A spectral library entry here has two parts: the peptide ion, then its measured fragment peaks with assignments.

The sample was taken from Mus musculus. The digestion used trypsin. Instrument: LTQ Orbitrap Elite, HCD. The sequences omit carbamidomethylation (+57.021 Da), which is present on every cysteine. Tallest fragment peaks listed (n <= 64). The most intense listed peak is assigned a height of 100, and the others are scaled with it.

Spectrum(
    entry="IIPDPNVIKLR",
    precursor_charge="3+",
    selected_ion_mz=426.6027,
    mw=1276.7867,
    mass_to_charge=[120.081, 129.102, 130.087, 136.076, 141.103, 143.118, 147.113, 157.134, 159.092, 159.113, 170.060, 173.129, 175.119, 178.284, 183.113, 183.149, 185.092, 185.129, 187.144, 197.129, 199.181, 201.124, 211.145, 212.103, 213.087, 215.139, 226.119, 226.155, 227.176, 234.682, 288.203, 303.204, 311.173, 312.177, 313.153, 313.189, 317.544, 321.702, 322.190, 336.147, 351.214, 359.241, 370.744, 372.226, 408.230, 411.765, 416.299, 420.278, 450.273, 472.325, 477.791, 526.318, 529.383, 549.337, 590.796, 591.297, 628.451, 636.371, 642.395, 737.419, 740.477, 742.495, 839.547, 954.573],
    y=[26, 30, 7, 10, 4, 5, 14, 5, 8, 4, 5, 6, 18, 8, 4, 14, 17, 6, 4, 6, 58, 8, 6, 14, 23, 6, 5, 4, 18, 4, 7, 5, 8, 8, 8, 5, 4, 6, 4, 11, 17, 10, 11, 5, 5, 7, 9, 100, 15, 4, 12, 29, 16, 6, 5, 5, 11, 11, 11, 8, 6, 9, 36, 6],
    ion=["", "", "", "", "", "", "", "", "", "", "", "", "y1", "", "", "int. IP-CO", "int. PD-CO", "", "", "", "a2", "", "int. IP", "int. PN", "int. PD", "", "", "", "b2", "", "y2", "", "int. PNV", "", "", "", "", "", "", "", "y9(3+)", "", "", "", "", "y7-NH3(2+)", "y3", "y7(2+)", "", "", "y8(2+)", "y9(2+)", "y4", "", "", "", "y5", "", "", "", "", "y6", "y7", "y8"]
)
Confidence: 0.99